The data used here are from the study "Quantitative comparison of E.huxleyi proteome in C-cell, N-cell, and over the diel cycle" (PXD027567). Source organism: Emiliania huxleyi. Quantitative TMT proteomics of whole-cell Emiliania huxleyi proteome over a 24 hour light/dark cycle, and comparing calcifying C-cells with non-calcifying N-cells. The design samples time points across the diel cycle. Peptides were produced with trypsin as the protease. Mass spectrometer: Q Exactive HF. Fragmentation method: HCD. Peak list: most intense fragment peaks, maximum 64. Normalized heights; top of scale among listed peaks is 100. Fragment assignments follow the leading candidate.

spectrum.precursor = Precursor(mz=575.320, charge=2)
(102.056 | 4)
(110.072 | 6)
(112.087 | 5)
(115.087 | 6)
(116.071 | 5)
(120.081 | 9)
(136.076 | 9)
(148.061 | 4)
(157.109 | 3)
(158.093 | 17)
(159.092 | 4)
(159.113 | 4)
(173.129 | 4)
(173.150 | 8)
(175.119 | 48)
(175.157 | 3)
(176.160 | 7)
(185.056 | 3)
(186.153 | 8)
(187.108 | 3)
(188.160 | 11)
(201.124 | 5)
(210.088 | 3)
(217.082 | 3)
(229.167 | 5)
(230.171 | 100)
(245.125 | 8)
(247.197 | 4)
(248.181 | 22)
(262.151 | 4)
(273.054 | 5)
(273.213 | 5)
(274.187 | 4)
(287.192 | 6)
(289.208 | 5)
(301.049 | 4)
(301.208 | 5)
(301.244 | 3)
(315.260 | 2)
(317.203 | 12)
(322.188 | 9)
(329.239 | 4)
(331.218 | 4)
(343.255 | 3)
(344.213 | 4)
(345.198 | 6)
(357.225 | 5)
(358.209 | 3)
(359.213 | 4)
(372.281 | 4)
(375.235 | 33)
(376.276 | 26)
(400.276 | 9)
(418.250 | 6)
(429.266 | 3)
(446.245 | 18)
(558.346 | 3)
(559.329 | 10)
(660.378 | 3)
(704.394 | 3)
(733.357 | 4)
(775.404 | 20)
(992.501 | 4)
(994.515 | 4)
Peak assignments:
m/z 230.171: tag ion
m/z 175.119: y1
m/z 375.235: y3
m/z 775.404: b5
m/z 446.245: b2
m/z 158.093: y1-NH3
m/z 317.203: b1
m/z 559.329: b3
m/z 245.125: y2-NH3
m/z 418.250: a2
m/z 357.225: y3-H2O
m/z 289.208: a1
m/z 112.087: Imm-R-NH3
m/z 102.056: Imm-E
m/z 262.151: y2
m/z 660.378: b4
m/z 157.109: y1-H2O
m/z 358.209: y3-NH3
m/z 704.394: y6
Best candidate: [TMT6plex]-SELTDLSR
Conf.: confident
Not ruled out: nothing close
PTMs: a TMT 6/10/11-plex tag on the N-terminus
Molecular formula: C45[13C]4H85N12[15N]O18
Monoisotopic mass: 1148.6240 Da
Share of listed intensity explained: 54%
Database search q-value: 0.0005